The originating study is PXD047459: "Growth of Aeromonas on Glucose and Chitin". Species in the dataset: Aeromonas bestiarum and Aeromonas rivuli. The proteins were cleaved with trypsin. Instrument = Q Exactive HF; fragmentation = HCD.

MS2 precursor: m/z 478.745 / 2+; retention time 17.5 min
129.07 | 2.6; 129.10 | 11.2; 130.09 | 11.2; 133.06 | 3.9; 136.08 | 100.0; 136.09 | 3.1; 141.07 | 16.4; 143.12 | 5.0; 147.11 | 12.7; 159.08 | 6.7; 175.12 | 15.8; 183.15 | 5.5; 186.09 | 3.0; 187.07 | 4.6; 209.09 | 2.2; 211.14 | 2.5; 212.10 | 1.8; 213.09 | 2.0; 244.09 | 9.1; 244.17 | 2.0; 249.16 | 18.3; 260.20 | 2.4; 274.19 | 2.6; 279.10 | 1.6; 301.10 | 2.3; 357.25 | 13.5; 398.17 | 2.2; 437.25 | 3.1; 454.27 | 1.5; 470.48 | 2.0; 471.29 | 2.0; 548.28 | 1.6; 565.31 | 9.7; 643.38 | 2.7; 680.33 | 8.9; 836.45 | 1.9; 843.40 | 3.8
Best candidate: LYDQYVR
Estimated confidence: 99%
Elemental formula: C44H65N11O13 | Matched intensity: 58% | Cleavages seen: 6 of 6 | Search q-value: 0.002 | Observed mass: 955.475 Da | Stretches of unproven order: none
Fragment assignments:
129.07 | 2.6 "unknown"; 129.10 | 11.2 "unknown"; 130.09 | 11.2 "unknown"; 133.06 | 3.9 "unknown"; 136.08 | 100.0 "Y immonium"; 136.09 | 3.1 "unknown"; 141.07 | 16.4 "unknown"; 143.12 | 5.0 "unknown"; 147.11 | 12.7 "unknown"; 159.08 | 6.7 "unknown"; 175.12 | 15.8 "y1"; 183.15 | 5.5 "unknown"; 186.09 | 3.0 "unknown"; 187.07 | 4.6 "unknown"; 209.09 | 2.2 "unknown"; 211.14 | 2.5 "unknown"; 212.10 | 1.8 "unknown"; 213.09 | 2.0 "unknown"; 244.09 | 9.1 "DQ internal"; 244.17 | 2.0 "unknown"; 249.16 | 18.3 "a2"; 260.20 | 2.4 "unknown"; 274.19 | 2.6 "y2"; 279.10 | 1.6 "YD internal"; 301.10 | 2.3 "unknown"; 357.25 | 13.5 "unknown"; 398.17 | 2.2 "unknown"; 437.25 | 3.1 "y3"; 454.27 | 1.5 "unknown"; 470.48 | 2.0 "unknown"; 471.29 | 2.0 "unknown"; 548.28 | 1.6 "y4-17"; 565.31 | 9.7 "y4"; 643.38 | 2.7 "unknown"; 680.33 | 8.9 "y5"; 836.45 | 1.9 "unknown"; 843.40 | 3.8 "y6"